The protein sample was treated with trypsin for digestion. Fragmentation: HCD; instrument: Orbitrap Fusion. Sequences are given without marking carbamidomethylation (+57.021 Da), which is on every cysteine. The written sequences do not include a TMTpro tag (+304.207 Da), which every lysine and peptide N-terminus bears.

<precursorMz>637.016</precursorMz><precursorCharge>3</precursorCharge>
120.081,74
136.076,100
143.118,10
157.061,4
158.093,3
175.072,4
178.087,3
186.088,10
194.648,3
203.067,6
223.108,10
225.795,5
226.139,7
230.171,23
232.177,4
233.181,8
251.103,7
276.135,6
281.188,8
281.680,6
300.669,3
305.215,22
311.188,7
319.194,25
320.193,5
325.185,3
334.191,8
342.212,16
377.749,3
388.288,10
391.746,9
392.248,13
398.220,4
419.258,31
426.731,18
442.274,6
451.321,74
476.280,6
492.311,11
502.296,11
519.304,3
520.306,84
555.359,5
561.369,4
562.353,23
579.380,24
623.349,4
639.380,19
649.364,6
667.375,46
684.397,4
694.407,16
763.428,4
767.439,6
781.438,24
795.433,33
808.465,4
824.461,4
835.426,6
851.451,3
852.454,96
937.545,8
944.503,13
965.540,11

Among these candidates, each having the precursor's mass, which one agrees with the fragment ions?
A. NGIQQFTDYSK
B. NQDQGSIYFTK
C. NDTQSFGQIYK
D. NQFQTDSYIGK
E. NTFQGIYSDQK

Answer E: NTFQGIYSDQK. Matching b and y ions: 3 for A, 2 for B, 2 for C, 2 for D and 11 for E.

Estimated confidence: almost certain
Annotation: {"imm. F": 120.081, "imm. Y": 136.076, "int(QG-28)": 158.093, "int(SD-28)": 175.072, "int(QG)": 186.088, "int(SD)": 203.067, "int(YS-28)": 223.108, "int(YS)": 251.103, "int(FQ)": 276.135, "y2-17^2": 281.680, "whole tag": 305.215, "b1": 419.258, "y1": 451.321, "a2": 492.311, "b2-18": 502.296, "b2": 520.306, "y2-18": 561.369, "y2-17": 562.353, "y2": 579.380, "a3": 639.380, "b3-18": 649.364, "b3": 667.375, "y3": 694.407, "y4-18": 763.428, "a4": 767.439, "y4": 781.438, "b4": 795.433, "a5": 824.461, "b5-17": 835.426, "b5": 852.454, "a6": 937.545, "y5": 944.503, "b6": 965.540}